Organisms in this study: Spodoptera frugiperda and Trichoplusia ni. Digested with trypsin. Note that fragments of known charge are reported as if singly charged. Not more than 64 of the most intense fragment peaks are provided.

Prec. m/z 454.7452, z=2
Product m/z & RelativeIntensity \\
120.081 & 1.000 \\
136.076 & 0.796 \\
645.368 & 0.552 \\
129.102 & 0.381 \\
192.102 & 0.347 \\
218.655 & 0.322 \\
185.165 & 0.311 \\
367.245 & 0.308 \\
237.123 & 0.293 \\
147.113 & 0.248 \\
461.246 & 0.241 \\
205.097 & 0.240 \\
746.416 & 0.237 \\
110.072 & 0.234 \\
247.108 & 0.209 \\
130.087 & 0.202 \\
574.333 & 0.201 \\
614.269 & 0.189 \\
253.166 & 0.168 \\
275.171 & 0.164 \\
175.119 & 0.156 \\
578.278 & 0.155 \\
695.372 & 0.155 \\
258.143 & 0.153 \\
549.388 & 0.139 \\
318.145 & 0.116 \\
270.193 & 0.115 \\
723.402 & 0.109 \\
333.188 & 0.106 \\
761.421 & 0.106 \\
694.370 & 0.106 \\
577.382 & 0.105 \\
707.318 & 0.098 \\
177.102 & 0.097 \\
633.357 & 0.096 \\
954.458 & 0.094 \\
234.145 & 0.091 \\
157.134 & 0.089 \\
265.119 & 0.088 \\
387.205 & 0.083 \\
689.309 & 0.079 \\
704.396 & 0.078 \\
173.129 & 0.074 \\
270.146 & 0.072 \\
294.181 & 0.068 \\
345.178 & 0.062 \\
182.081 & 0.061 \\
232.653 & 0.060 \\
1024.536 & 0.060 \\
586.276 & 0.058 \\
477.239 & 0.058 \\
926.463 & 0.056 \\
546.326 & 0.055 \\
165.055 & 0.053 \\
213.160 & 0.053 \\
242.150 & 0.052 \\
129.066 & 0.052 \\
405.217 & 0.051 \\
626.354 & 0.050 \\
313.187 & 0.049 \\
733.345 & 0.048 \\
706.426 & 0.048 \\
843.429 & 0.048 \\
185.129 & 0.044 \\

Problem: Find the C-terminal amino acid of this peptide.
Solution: Lysine (K)

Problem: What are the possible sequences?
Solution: FGASGTIQK, very strong, 99%

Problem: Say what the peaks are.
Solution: y1 = 147.11, y2 = 275.17, y5 = 546.33, y6 = 633.36, y7 = 704.40, y8 = 761.42, b2 = 205.10, y1-H2O = 129.10, y1-NH3 = 130.09, y2-NH3 = 258.14, a2 = 177.10, imm F = 120.08